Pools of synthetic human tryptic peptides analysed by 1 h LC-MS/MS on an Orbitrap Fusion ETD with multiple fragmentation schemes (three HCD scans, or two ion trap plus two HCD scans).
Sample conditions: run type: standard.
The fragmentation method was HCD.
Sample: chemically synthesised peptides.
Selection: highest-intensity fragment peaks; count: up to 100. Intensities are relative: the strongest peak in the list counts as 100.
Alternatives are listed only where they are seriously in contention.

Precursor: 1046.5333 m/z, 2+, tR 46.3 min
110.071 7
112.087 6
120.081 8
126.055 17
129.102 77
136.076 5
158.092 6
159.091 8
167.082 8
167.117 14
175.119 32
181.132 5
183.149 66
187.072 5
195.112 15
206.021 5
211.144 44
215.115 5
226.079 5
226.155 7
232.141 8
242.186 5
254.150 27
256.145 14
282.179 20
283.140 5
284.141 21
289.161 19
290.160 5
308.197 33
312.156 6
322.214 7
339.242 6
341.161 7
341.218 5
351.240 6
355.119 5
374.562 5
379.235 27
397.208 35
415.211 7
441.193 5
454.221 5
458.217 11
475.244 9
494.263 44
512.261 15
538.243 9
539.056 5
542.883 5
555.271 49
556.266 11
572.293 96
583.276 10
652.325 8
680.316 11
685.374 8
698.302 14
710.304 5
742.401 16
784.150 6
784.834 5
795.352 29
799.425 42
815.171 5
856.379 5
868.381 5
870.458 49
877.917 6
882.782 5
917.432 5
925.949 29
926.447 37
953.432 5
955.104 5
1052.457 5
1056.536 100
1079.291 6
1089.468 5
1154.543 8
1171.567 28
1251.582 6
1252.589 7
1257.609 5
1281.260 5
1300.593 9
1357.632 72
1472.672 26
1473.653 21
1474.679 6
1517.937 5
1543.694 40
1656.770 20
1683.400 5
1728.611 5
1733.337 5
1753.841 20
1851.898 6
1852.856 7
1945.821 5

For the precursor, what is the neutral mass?
2091.052 Da, the result of (m/z minus 1.00728) times 2.

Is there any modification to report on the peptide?
No reportable modification.

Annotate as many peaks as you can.
175.119: y1
232.141: y2
289.161: y3
475.244: y4
572.293: y5
685.374: y6
742.401: y7
799.425: y8
870.458: y9
1056.536: y10
1171.567: y11
1300.593: y12
1357.632: y13
1472.672: y14
1543.694: y15
1656.770: y16
1753.841: y17
925.949: y18^2+
242.186: b2
339.242: b3
158.092: y1-NH3
215.115: y2-NH3
458.217: y4-NH3
555.271: y5-NH3
1154.543: y11-NH3
917.432: y18-NH3^2+
322.214: b3-NH3
167.117: int(PP-CO)
183.149: int(PL-CO)
187.072: int(AD)
195.112: int(PP)
211.144: int(PL)
226.155: int(KP)
256.145: int(PW-CO)
282.179: int(PLA)
284.141: int(PW)
308.197: int(PPL)
341.161: int(PWG)
379.235: int(PPLA)
397.208: int(PLAD)
494.263: int(PPLAD)
583.276: int(PLADGE)
112.087: R-NH3 immonium
159.091: W immonium
926.447: y18^2+ isotope

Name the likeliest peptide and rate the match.
LKPPLADGEDWAGGLPWGGR, 0.98